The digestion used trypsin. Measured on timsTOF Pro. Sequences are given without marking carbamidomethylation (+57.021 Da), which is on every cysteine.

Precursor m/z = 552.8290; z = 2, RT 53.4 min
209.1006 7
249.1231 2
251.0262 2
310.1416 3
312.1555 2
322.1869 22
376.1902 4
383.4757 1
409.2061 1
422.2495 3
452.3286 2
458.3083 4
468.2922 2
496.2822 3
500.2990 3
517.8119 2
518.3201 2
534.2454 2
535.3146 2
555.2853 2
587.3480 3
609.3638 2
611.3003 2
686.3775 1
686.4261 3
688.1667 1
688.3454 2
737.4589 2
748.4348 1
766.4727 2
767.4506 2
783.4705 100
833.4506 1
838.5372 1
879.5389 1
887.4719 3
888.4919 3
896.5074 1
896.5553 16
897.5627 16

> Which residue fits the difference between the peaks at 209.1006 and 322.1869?
For a gap of 113.0863, the match is leucine or isoleucine (L/I), with residue mass 113.0841.

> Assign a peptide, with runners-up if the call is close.
AHLPVEGLIR (prob. 99%)

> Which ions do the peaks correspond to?
  209.1006 b2
  322.1869 b3
  458.3083 y4
  500.2990 b5-H2O
  587.3480 y5
  609.3638 int. PVEGLI
  783.4705 y7
  896.5553 y8
  897.5627 y8 isotope